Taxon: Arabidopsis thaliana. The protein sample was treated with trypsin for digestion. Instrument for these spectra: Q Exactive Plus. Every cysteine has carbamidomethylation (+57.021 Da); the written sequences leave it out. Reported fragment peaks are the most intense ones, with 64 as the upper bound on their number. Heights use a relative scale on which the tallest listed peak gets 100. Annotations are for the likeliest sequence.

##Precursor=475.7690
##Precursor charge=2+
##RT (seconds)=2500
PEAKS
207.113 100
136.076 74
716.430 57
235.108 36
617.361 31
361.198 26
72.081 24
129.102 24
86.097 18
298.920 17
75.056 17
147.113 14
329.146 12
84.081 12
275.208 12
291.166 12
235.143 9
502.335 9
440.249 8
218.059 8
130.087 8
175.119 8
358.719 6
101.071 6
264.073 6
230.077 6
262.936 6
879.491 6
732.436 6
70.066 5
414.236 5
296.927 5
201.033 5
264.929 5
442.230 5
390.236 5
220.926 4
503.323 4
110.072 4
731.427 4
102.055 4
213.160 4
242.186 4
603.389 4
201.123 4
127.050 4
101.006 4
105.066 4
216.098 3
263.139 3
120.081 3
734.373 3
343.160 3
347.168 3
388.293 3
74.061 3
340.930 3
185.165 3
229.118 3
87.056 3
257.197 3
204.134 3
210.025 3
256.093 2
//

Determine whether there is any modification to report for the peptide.
No, none.

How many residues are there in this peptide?
A total of 8 residues.

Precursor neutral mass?
The value is 949.523 Da, the product of (m/z − 1.00728) and 2.

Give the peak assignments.
72.081 is V immonium | 84.081 is K-NH3 immonium | 86.097 is L/I immonium | 87.056 is N immonium | 129.102 is y1-H2O | 130.087 is y1-NH3 | 136.076 is Y immonium | 147.113 is y1 | 207.113 is a2 | 230.077 is internal-DN | 235.108 is b2 | 235.143 is internal-YV-CO | 242.186 is internal-LK | 257.197 is y2-H2O | 263.139 is internal-YV | 275.208 is y2 | 329.146 is internal-VDN | 343.160 is internal-DNL | 358.719 is y6^2+ | 388.293 is y3 | 440.249 is y7^2+ | 442.230 is internal-VDNL | 502.335 is y4 | 617.361 is y5 | 716.430 is y6 | 879.491 is y7

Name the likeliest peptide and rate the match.
AYVDNLKK (firm, 99%)
Further peaks fit a co-eluting peptide: GCEVIVSGK [z=2] - 204.134 is y2 | 218.059 is b2 | 291.166 is y3 | 390.236 is y4 | 503.323 is y5 | 731.427 is y7